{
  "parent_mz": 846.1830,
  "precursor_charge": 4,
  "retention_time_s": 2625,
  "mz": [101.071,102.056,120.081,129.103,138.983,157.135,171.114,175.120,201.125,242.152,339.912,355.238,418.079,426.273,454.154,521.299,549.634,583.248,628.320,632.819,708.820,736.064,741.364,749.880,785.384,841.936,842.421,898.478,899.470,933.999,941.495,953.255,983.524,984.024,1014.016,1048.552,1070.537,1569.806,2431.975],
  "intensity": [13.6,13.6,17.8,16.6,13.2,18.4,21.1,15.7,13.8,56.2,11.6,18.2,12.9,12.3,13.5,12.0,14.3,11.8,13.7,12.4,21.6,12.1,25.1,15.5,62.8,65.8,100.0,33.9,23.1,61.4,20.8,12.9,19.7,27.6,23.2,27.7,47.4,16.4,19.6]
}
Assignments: 175.120 y1, 842.421 y6, 941.495 y7, 1070.537 y8, 749.880 y12++, 785.384 y13++, 841.936 y14++, 898.478 y15++, 933.999 y16++, 983.524 y17++, 171.114 b2, 242.152 b3, 355.238 b4, 426.273 b5, 741.364 y12-NH3++, 101.071 imm. Q, 102.056 imm. E, 120.081 imm. F, 984.024 y17++ isotope
Suggested sequence: GIAIADFNGDGQQEVAILAQNSVEVFNYKDR 90%
Modifications: none
Theoretical neutral mass: 3380.6637 Da
Share of listed intensity explained: 67%
Source protein: VCBS repeat-containing protein (C3Y92_03105, A0A4P6HGS3)
Neutral mass: 3380.703 Da
Residues the ladder does not order: G1-I2, D6-E14, Q20-V23, F26-D30

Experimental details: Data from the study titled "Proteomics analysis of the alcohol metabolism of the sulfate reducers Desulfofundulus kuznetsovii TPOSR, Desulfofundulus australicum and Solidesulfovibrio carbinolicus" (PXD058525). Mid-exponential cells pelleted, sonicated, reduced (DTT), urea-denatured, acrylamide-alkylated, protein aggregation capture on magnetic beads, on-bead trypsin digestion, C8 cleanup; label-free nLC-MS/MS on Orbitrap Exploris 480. The sample: material: cells; genotype: wild type; treatment: electron donor: ethanol; dose: 20 mM; medium: sulfate basal medium with cobalt and vitamin B12; time: mid-exponential phase. The digestion used trypsin. The instrument was Orbitrap Exploris 480, and the fragmentation method was HCD.